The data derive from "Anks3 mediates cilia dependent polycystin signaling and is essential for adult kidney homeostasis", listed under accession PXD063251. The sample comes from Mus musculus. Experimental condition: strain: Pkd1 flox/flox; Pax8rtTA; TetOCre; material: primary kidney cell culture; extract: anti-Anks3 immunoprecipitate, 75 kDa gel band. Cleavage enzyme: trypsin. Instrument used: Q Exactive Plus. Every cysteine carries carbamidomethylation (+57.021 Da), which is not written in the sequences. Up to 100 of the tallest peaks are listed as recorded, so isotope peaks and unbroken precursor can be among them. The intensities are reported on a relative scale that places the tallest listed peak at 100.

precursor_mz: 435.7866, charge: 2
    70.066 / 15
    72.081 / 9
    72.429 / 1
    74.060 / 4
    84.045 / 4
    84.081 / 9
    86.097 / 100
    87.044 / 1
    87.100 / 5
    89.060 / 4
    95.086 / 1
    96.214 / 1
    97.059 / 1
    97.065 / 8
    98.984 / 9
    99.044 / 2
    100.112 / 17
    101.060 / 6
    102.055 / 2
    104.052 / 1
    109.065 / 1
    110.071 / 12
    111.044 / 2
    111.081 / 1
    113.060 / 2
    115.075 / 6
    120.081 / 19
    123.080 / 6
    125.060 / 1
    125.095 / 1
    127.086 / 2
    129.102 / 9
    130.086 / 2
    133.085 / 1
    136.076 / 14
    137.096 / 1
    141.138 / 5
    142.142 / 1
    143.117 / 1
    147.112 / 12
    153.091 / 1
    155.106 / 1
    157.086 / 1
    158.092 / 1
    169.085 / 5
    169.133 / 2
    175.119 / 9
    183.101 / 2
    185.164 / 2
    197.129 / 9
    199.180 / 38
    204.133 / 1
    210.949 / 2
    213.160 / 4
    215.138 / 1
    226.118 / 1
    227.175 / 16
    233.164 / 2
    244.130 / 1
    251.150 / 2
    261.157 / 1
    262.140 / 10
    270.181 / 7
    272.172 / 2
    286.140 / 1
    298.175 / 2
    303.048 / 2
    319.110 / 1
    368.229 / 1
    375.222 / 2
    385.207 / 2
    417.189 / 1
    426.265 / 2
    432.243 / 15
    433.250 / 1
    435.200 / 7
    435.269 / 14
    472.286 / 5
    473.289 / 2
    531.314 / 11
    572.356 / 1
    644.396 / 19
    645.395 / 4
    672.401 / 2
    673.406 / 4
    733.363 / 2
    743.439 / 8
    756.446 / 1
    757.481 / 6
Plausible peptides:
1) LLLVGIDK [0.99]
Mods: none
Share of listed intensity explained: 53%
Bonds covered: 7 of 7
Residues whose order the peaks leave open: none
Assigned peaks: 72.08: imm. V | 84.08: imm. K-NH3 | 86.10: imm. L/I | 87.10: imm. L/I isotope | 129.10: y1-H2O | 130.09: y1-NH3 | 147.11: y1 | 185.16: internal LV-CO | 199.18: a2 | 213.16: internal LV | 227.18: b2 | 244.13: y2-H2O | 262.14: y2 | 270.18: internal LVG | 286.14: internal GID | 375.22: y3 | 385.21: internal VGID | 432.24: y4 | 433.25: y4 isotope | 531.31: y5 | 644.40: y6 | 645.40: y6 isotope | 757.48: y7